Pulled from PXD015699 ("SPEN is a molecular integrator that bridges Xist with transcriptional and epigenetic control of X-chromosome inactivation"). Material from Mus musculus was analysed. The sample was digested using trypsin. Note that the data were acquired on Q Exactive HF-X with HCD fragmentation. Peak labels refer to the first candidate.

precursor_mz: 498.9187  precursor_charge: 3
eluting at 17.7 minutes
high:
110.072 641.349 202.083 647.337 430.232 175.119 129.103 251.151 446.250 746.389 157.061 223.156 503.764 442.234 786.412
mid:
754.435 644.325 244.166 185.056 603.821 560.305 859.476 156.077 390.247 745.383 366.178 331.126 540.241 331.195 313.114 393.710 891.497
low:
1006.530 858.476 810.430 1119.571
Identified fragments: 175.119 y1 +R, 390.247 y3 +SK, 641.349 y6 +GGH, 754.435 y7 +L, 891.497 y8 +H, 446.250 y8++, 503.764 y9++ +D, 560.305 y10++ +I, 603.821 y11++ +S, 647.337 y12++ +S, 202.083 b2 +SN, 185.056 b2-NH3, 223.156 int(HL-CO), 251.151 int(HL), 366.178 int(IDH), 110.072 imm. H
First choice: SNSSIDHLGGHSKR (prob. 99%)
Elemental formula: C60H99N23O22; Calculated monoisotopic mass: 1493.7335 Da; Bonds covered: 9 of 13; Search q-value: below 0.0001; Measured neutral mass: 1493.734 Da; Order not shown by the fragments: S1-N2, G9-H11, S12-K13